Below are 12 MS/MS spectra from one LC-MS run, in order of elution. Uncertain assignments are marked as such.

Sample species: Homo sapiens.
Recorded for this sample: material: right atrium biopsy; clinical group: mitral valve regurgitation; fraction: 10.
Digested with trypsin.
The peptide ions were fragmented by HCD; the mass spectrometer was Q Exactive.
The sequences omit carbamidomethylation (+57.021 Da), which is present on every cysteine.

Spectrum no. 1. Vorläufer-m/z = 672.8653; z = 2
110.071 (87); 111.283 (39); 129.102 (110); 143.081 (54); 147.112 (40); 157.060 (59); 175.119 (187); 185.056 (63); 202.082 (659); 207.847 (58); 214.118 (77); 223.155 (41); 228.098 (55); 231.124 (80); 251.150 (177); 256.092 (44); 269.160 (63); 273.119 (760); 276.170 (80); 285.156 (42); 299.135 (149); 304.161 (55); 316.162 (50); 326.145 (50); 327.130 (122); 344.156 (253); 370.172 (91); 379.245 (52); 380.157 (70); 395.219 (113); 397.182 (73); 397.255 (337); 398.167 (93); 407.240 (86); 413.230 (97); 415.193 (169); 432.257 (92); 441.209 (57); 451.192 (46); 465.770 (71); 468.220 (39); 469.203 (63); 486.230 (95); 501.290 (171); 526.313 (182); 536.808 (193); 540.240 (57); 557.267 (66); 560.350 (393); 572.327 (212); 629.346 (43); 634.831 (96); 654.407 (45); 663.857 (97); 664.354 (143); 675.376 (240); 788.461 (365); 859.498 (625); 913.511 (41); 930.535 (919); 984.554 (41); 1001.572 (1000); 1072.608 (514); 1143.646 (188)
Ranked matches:
  SNAAAAALDKKQ[Deamidated]R - 0.90
Assignments:
m/z 143.081: AA internal
m/z 175.119: y1
m/z 185.056: b2-17
m/z 202.082: b2
m/z 214.118: AAA internal
m/z 256.092: b3-17
m/z 273.119: b3
m/z 285.156: AAAA internal
m/z 304.161: y2
m/z 316.162: a4
m/z 326.145: b4-18
m/z 327.130: b4-17
m/z 344.156: b4
m/z 397.182: b5-18
m/z 398.167: b5-17
m/z 415.193: b5
m/z 432.257: y3
m/z 465.770: y8^2+
m/z 468.220: b6-18
m/z 469.203: b6-17
m/z 486.230: b6
m/z 501.290: y9^2+
m/z 536.808: y10^2+
m/z 540.240: b7-17
m/z 557.267: b7
m/z 560.350: y4
m/z 572.327: y11^2+
m/z 629.346: y12^2+
m/z 663.857: prec-18^2+
m/z 664.354: prec-17^2+
m/z 675.376: y5
m/z 788.461: y6
m/z 859.498: y7
m/z 913.511: y8-17
m/z 930.535: y8
m/z 984.554: y9-17
m/z 1001.572: y9
m/z 1072.608: y10
m/z 1143.646: y11

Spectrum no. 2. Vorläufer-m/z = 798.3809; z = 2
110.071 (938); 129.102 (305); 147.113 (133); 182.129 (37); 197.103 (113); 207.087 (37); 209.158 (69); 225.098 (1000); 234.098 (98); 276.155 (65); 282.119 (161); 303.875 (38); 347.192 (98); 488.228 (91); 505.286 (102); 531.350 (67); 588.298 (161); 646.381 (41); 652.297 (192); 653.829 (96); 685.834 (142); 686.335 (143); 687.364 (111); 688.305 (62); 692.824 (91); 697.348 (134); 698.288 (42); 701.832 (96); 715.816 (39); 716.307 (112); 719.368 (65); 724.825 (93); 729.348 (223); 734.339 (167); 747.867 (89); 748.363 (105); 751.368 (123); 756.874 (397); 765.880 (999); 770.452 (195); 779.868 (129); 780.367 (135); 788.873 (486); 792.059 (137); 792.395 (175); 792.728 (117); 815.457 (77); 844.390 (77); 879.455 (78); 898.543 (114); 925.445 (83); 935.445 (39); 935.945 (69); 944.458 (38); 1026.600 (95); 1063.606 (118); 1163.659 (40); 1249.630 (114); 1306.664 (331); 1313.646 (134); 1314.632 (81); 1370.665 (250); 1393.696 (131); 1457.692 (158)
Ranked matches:
  HSGPSSYKVGTM[Oxidation]AEK as its M+1 isotope - 0.99
Assignments:
m/z 110.071: immonium H
m/z 129.102: y1-18
m/z 147.113: y1
m/z 197.103: a2
m/z 207.087: b2-18
m/z 225.098: b2
m/z 276.155: y2
m/z 282.119: b3
m/z 347.192: y3
m/z 588.298: y6-64
m/z 652.297: y6
m/z 685.834: y13^2+
m/z 686.335: y13^2+ isotope
m/z 687.364: y7-64
m/z 688.305: a7
m/z 697.348: y14-64^2+
m/z 698.288: b7-18
m/z 715.816: b14-18^2+
m/z 716.307: b7
m/z 724.825: b14^2+
m/z 729.348: y14^2+
m/z 734.339: y7-17
m/z 751.368: y7
m/z 765.880: prec-64^2+
m/z 788.873: prec-18^2+
m/z 815.457: y8-64
m/z 844.390: b8
m/z 879.455: y8
m/z 925.445: b9-18
m/z 1306.664: y13-64
m/z 1313.646: y12
m/z 1370.665: y13
m/z 1393.696: y14-64
m/z 1457.692: y14

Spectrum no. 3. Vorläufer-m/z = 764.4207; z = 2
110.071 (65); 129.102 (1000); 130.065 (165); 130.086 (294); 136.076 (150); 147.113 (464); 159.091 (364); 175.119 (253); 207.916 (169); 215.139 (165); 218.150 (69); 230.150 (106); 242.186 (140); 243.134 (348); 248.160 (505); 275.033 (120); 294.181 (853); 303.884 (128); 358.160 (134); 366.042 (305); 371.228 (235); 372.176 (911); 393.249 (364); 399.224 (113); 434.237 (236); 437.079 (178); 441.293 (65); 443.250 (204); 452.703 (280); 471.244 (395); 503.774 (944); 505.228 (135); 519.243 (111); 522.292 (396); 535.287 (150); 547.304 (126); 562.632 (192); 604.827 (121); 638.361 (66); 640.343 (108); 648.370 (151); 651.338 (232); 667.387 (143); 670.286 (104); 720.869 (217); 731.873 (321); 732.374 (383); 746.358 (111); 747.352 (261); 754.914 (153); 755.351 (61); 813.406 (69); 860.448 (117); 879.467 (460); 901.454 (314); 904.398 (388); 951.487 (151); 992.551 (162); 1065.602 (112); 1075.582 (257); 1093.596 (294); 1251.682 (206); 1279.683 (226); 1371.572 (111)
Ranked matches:
  VKGRPEPDITWTK as its M+1 isotope - 0.99
Assignments:
m/z 129.102: y1-18
m/z 130.086: y1-17
m/z 147.113: y1
m/z 159.091: immonium W
m/z 230.150: y2-18
m/z 248.160: y2
m/z 434.237: y3
m/z 441.293: b4
m/z 535.287: y4
m/z 547.304: b10^2+
m/z 640.343: b11^2+
m/z 648.370: y5
m/z 667.387: b6
m/z 754.914: prec-18^2+
m/z 860.448: y7
m/z 879.467: b8
m/z 992.551: b9
m/z 1065.602: a10
m/z 1075.582: b10-18
m/z 1093.596: b10
m/z 1251.682: a11
m/z 1279.683: b11

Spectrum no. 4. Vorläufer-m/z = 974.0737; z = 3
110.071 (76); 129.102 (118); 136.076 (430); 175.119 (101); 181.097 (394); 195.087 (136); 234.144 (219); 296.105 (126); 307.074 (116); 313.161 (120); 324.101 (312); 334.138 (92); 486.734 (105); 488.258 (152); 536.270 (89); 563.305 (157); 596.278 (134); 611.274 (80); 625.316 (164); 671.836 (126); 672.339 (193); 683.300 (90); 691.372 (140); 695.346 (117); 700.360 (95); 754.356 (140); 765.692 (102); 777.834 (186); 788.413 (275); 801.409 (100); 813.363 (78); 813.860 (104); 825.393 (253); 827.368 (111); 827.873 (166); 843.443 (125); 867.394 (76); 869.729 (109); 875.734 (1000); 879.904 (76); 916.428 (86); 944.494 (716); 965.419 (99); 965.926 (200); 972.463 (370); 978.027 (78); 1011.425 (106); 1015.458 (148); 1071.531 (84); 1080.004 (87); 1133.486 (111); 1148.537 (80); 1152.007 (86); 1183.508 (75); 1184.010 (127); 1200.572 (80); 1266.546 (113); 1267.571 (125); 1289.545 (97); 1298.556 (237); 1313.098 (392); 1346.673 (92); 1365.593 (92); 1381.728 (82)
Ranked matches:
  YCTETSGVHGDSPYGSGTM[Oxidation]DTHSLESK as its M+1 isotope - 0.90
Assignments:
m/z 110.071: immonium H
m/z 129.102: y1-18
m/z 136.076: immonium Y
m/z 234.144: y2
m/z 296.105: a2
m/z 324.101: b2
m/z 563.305: y5
m/z 611.274: y11^2+
m/z 683.300: y13^2+
m/z 700.360: y6
m/z 801.409: y7
m/z 813.363: y15^2+
m/z 813.860: y15^2+ isotope
m/z 916.428: y8
m/z 1011.425: y19^2+
m/z 1183.508: y23^2+
m/z 1184.010: y23^2+ isotope
m/z 1289.545: y25-18^2+
m/z 1298.556: y25^2+
m/z 1365.593: y13

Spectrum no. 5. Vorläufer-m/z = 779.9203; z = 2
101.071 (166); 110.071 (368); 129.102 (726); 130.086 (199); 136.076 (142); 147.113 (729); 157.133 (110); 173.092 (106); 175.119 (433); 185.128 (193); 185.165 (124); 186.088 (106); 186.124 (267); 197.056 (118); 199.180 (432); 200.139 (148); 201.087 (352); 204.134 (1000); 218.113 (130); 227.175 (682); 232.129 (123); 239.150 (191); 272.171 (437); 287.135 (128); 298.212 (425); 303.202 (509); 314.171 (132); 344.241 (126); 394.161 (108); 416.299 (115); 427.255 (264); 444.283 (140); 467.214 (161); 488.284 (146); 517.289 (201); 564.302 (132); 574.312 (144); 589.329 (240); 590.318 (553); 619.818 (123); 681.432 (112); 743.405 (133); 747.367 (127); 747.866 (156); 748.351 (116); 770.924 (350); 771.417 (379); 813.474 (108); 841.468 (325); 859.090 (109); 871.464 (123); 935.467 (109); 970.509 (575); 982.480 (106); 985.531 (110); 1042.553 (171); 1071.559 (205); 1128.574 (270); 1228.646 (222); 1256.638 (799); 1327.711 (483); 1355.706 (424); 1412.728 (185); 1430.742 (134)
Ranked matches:
  VRAW[Trp->Kynurenin]GPGLETGQVGK - 0.85
Assignments:
m/z 101.071: immonium Q
m/z 129.102: y1-18
m/z 130.086: y1-17
m/z 147.113: y1
m/z 186.088: GQ internal
m/z 186.124: y2-18
m/z 204.134: y2
m/z 239.150: b2-17
m/z 287.135: TGQ internal
m/z 303.202: y3
m/z 488.284: y5
m/z 517.289: b4
m/z 574.312: b5
m/z 589.329: y6
m/z 619.818: b12-18^2+
m/z 813.474: a8
m/z 841.468: b8
m/z 970.509: b9
m/z 985.531: y10
m/z 1042.553: y11
m/z 1071.559: b10
m/z 1128.574: b11
m/z 1228.646: a12
m/z 1256.638: b12
m/z 1327.711: a13
m/z 1355.706: b13
m/z 1412.728: b14

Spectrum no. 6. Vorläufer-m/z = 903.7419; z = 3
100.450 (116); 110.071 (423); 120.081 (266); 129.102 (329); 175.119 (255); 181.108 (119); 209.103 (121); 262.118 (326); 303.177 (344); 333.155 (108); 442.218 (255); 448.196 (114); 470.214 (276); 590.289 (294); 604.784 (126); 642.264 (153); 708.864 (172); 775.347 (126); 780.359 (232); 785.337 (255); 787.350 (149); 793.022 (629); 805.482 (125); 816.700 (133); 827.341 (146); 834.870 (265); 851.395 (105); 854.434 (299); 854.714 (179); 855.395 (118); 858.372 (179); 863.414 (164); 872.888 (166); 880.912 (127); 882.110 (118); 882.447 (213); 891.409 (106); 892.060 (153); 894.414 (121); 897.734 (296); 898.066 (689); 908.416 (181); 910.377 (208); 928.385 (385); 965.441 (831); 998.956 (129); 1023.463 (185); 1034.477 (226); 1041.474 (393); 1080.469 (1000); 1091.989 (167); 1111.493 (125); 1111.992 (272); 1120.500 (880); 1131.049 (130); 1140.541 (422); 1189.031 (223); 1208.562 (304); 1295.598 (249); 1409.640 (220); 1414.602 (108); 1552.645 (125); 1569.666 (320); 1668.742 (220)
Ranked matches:
  FNAHGDANTIVCNSKDGGAW[Trp->Kynurenin]GTEQR - 0.90
Assignments:
m/z 110.071: immonium H
m/z 120.081: immonium F
m/z 175.119: y1
m/z 181.108: AH-28 internal
m/z 209.103: AH internal
m/z 262.118: b2
m/z 303.177: y2
m/z 333.155: b3
m/z 442.218: a4
m/z 470.214: b4
m/z 590.289: y5
m/z 604.784: y11^2+
m/z 642.264: b6
m/z 780.359: y6
m/z 785.337: y14^2+
m/z 793.022: y22^3+
m/z 816.700: y23^3+
m/z 827.341: b8
m/z 834.870: y15^2+
m/z 851.395: y7
m/z 854.714: y24^3+
m/z 872.888: b16^2+
m/z 891.409: y16^2+
m/z 897.734: prec-18^3+
m/z 898.066: prec-17^3+
m/z 908.416: y8
m/z 910.377: b9-18
m/z 928.385: b9
m/z 965.441: y9
m/z 998.956: y18^2+
m/z 1023.463: b10-18
m/z 1034.477: y19^2+
m/z 1041.474: b10
m/z 1080.469: y10
m/z 1091.989: y20^2+
m/z 1111.493: y21-18^2+
m/z 1111.992: y21-17^2+
m/z 1120.500: y21^2+
m/z 1140.541: b11
m/z 1189.031: y22^2+
m/z 1208.562: y11
m/z 1295.598: y12
m/z 1409.640: y13
m/z 1414.602: b13
m/z 1552.645: y14-17
m/z 1569.666: y14
m/z 1668.742: y15

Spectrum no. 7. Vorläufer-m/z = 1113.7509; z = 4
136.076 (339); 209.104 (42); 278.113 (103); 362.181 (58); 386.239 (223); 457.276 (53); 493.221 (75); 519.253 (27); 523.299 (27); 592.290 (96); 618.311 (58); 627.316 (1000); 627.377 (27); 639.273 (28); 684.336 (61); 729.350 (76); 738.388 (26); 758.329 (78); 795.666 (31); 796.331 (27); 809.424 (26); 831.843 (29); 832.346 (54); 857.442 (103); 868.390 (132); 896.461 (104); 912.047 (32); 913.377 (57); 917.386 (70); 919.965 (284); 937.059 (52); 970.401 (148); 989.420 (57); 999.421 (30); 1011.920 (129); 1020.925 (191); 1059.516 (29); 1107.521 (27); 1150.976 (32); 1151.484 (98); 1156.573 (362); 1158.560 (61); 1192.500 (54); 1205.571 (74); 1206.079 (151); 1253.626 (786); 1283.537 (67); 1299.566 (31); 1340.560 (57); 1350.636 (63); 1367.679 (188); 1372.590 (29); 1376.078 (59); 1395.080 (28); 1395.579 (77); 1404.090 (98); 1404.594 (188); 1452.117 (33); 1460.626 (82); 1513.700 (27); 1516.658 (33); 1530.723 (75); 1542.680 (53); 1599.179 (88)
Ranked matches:
  QIHMVHKPDDDTDMYNTPYTYNAGLYNPPYSAQSHPAAK as its M+1 isotope - 0.35
  Q[Deamidated]IHMVHKPDDDTDMYNTPYTYNAGLYNPPYSAQSHPAAK - 0.15
  QIHMVHKPDDDTDMYNTPYTYN[Deamidated]AGLYNPPYSAQSHPAAK - 0.15
  QIHMVHKPDDDTDMYN[Deamidated]TPYTYNAGLYNPPYSAQSHPAAK - 0.15
Assignments under the best match:
m/z 136.076: immonium Y
m/z 278.113: YN internal
m/z 362.181: b3-17
m/z 386.239: y4
m/z 493.221: b4-17
m/z 523.299: y5
m/z 592.290: b5-17
m/z 618.311: y12-18^2+
m/z 627.316: y12^2+
m/z 639.273: PYTYN internal
m/z 684.336: y13^2+
m/z 729.350: b6-17
m/z 738.388: y7
m/z 758.329: b13-17^2+
m/z 809.424: y8
m/z 857.442: b7-17
m/z 896.461: y9
m/z 1059.516: y10
m/z 1151.484: b19^2+
m/z 1156.573: y11
m/z 1205.571: y22^2+
m/z 1206.079: y22^2+ isotope
m/z 1253.626: y12
m/z 1283.537: b21^2+
m/z 1299.566: b11-17
m/z 1340.560: b22^2+
m/z 1350.636: y13-17
m/z 1367.679: y13
m/z 1376.078: b23^2+
m/z 1395.579: b24-18^2+
m/z 1404.594: b24^2+
m/z 1452.117: b25-18^2+
m/z 1513.700: y14-17
m/z 1530.723: y14
m/z 1542.680: b26^2+

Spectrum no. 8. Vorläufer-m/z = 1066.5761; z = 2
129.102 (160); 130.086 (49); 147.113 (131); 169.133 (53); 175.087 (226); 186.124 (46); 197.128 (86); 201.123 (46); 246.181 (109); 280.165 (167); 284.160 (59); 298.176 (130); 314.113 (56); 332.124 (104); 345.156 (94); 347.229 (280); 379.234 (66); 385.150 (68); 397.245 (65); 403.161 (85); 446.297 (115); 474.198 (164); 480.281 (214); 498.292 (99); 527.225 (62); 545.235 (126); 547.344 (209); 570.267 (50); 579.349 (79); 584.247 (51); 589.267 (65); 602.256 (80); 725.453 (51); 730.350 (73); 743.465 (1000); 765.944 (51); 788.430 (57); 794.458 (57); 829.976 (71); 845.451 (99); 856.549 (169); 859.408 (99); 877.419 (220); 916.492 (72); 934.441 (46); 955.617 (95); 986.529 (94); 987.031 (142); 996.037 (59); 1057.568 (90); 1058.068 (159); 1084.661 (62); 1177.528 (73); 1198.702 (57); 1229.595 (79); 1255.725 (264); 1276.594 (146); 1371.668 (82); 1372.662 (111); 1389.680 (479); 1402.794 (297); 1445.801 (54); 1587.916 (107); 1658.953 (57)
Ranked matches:
  AAW[Oxidation]EAGKFGNEVIPVTVTVK - 0.70
Assignments:
m/z 129.102: y1-18
m/z 130.086: y1-17
m/z 147.113: y1
m/z 169.133: PV-28 internal
m/z 186.124: GK internal
m/z 197.128: PV internal
m/z 201.123: VT internal
m/z 246.181: y2
m/z 280.165: PVT-18 internal
m/z 298.176: PVT internal
m/z 314.113: W[Oxidation]E-18 internal
m/z 332.124: W[Oxidation]E internal
m/z 345.156: b3
m/z 347.229: y3
m/z 385.150: AW[Oxidation]E-18 internal
m/z 397.245: PVTV internal
m/z 403.161: AW[Oxidation]E internal
m/z 446.297: y4
m/z 474.198: b4
m/z 498.292: PVTVT internal
m/z 527.225: b5-18
m/z 545.235: b5
m/z 547.344: y5
m/z 584.247: b6-18
m/z 589.267: b11^2+
m/z 602.256: b6
m/z 725.453: y7-18
m/z 730.350: b7
m/z 743.465: y7
m/z 765.944: y14^2+
m/z 794.458: y15^2+
m/z 829.976: y16^2+
m/z 856.549: y8
m/z 859.408: b8-18
m/z 877.419: b8
m/z 934.441: b9
m/z 955.617: y9
m/z 986.529: y18-18^2+
m/z 987.031: y18-18^2+ isotope
m/z 1057.568: prec-18^2+
m/z 1058.068: prec-17^2+
m/z 1084.661: y10
m/z 1177.528: b11
m/z 1198.702: y11
m/z 1255.725: y12
m/z 1276.594: b12
m/z 1371.668: b13-18
m/z 1372.662: b13-17
m/z 1389.680: b13
m/z 1402.794: y13
m/z 1587.916: y15
m/z 1658.953: y16

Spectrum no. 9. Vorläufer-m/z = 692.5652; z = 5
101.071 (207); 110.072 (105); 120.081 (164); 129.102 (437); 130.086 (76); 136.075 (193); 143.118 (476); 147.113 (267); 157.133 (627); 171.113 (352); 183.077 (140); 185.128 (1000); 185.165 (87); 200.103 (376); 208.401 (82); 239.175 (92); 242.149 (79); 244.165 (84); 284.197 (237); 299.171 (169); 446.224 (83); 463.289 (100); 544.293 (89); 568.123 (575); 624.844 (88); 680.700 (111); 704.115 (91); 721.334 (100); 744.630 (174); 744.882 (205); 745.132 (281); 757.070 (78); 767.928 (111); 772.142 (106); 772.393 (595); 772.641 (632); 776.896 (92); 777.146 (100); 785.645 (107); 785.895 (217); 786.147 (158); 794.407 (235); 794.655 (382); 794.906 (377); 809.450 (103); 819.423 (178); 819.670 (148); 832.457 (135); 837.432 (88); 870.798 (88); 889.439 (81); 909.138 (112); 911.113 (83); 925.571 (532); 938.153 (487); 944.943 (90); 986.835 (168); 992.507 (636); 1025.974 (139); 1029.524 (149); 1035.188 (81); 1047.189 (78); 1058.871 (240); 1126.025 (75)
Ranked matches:
  IAVAQYSDDVKVESRFDEHQSKPEILNLVK as its M+1 isotope - 0.90
Assignments:
m/z 101.071: immonium Q
m/z 110.072: immonium H
m/z 120.081: immonium F
m/z 129.102: y1-18
m/z 130.086: y1-17
m/z 136.075: immonium Y
m/z 147.113: y1
m/z 157.133: a2
m/z 185.128: b2
m/z 242.149: AVA internal
m/z 284.197: b3
m/z 299.171: VAQ internal
m/z 463.289: y8^2+
m/z 680.700: y17^3+
m/z 767.928: y13^2+
m/z 832.457: y21^3+
m/z 870.798: y22^3+
m/z 909.138: y23^3+
m/z 925.571: y8
m/z 938.153: y24^3+
m/z 992.507: y25^3+
m/z 1035.188: y26^3+
m/z 1058.871: y27^3+

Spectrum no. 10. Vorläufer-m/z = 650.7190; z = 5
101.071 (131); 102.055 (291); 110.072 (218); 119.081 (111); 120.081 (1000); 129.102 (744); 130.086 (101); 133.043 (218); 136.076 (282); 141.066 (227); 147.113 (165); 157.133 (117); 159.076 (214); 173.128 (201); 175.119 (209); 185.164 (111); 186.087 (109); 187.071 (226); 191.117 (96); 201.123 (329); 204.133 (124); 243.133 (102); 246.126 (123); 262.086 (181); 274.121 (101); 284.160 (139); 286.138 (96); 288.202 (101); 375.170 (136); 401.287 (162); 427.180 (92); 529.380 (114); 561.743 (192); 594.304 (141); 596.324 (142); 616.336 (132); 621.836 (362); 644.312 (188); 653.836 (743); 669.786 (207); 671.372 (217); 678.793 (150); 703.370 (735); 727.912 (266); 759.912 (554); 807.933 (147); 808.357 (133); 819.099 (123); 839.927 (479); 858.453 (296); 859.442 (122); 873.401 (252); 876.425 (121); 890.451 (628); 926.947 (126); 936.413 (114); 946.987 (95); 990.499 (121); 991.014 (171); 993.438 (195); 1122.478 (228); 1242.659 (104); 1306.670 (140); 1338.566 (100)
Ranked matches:
  ADVQAHGEGQEFSITCLVDEEEM[Oxidation]KKLLR as its M+1 isotope - 0.99
Assignments:
m/z 101.071: immonium Q
m/z 102.055: immonium E
m/z 110.072: immonium H
m/z 120.081: immonium F
m/z 133.043: immonium C(cam)
m/z 159.076: a2
m/z 173.128: SI-28 internal
m/z 175.119: y1
m/z 186.087: GQ internal
m/z 187.071: b2
m/z 201.123: SI internal
m/z 246.126: CL-28 internal
m/z 262.086: TC internal
m/z 274.121: CL internal
m/z 286.138: b3
m/z 288.202: y2
m/z 375.170: ITC internal
m/z 401.287: y3
m/z 529.380: y4
m/z 561.743: b11^2+
m/z 596.324: y9^2+
m/z 621.836: y10-64^2+
m/z 653.836: y10^2+
m/z 669.786: b13-18^2+
m/z 671.372: y11-64^2+
m/z 678.793: b13^2+
m/z 703.370: y11^2+
m/z 727.912: y12-64^2+
m/z 759.912: y12^2+
m/z 807.933: y13-64^2+
m/z 808.357: b8
m/z 839.927: y13^2+
m/z 858.453: y14-64^2+
m/z 876.425: y22^3+
m/z 890.451: y14^2+
m/z 946.987: y15^2+
m/z 990.499: y16^2+
m/z 993.438: b10
m/z 1122.478: b11
m/z 1242.659: y10-64
m/z 1306.670: y10
m/z 1338.566: b13-18

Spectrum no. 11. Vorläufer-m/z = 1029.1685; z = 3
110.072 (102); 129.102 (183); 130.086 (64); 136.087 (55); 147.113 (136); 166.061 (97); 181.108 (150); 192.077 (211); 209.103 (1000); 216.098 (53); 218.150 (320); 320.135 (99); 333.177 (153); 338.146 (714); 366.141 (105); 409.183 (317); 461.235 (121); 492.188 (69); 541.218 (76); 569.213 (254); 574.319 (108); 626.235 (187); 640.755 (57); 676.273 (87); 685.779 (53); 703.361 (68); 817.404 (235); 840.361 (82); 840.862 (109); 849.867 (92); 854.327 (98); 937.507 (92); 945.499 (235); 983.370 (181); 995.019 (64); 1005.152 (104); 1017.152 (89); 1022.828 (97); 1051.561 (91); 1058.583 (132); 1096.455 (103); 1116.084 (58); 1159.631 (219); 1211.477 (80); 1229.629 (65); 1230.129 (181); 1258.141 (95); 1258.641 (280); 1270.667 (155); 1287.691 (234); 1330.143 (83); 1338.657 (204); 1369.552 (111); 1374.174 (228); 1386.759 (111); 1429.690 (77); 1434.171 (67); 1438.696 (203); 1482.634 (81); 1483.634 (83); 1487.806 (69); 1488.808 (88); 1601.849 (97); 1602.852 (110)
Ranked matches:
  AHEACGPMEIDSALN[Deamidated]TVQTLKNELQDAK as its M+1 isotope - 0.70
  AHEACGPMEIDSALNTVQTLKNELQDAK as its M+2 isotope - 0.15
Deamidation and a 13C precursor both add about 1 Da.
Assignments under the best match:
m/z 110.072: immonium H
m/z 129.102: y1-18
m/z 130.086: y1-17
m/z 147.113: y1
m/z 181.108: a2
m/z 209.103: b2
m/z 218.150: y2
m/z 320.135: b3-18
m/z 333.177: y3
m/z 338.146: b3
m/z 409.183: b4
m/z 461.235: y4
m/z 492.188: b9^2+
m/z 541.218: a5
m/z 569.213: b5
m/z 574.319: y5
m/z 626.235: b6
m/z 640.755: b12-18^2+
m/z 676.273: b13-18^2+
m/z 703.361: y6
m/z 817.404: y7
m/z 854.327: b8
m/z 945.499: y8
m/z 983.370: b9
m/z 995.019: y18^2+
m/z 1005.152: y27^3+
m/z 1022.828: prec-18^3+
m/z 1051.561: y19^2+
m/z 1058.583: y9
m/z 1096.455: b10
m/z 1159.631: y10
m/z 1211.477: b11
m/z 1230.129: y22^2+
m/z 1258.641: y23^2+
m/z 1270.667: y11-17
m/z 1287.691: y11
m/z 1330.143: y24-17^2+
m/z 1338.657: y24^2+
m/z 1369.552: b13
m/z 1374.174: y25^2+
m/z 1386.759: y12
m/z 1429.690: y26-18^2+
m/z 1434.171: b26^2+
m/z 1438.696: y26^2+
m/z 1482.634: b14
m/z 1483.634: b14 isotope
m/z 1487.806: y13
m/z 1488.808: y13 isotope

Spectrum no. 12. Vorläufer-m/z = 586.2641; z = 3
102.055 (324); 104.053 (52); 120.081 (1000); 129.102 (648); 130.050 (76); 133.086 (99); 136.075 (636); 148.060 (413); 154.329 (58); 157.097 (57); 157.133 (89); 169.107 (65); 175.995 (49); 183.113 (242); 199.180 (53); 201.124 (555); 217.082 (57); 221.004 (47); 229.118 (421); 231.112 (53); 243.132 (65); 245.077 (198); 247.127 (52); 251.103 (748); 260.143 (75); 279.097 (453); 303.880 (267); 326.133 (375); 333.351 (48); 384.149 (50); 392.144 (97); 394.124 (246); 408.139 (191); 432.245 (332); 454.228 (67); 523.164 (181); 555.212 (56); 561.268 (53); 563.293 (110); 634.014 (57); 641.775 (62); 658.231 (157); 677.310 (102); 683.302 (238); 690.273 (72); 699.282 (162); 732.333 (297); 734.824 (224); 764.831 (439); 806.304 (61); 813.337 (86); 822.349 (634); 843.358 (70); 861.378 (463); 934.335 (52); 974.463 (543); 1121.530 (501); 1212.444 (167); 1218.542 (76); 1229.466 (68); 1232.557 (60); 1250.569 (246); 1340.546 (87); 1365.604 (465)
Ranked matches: no reliable match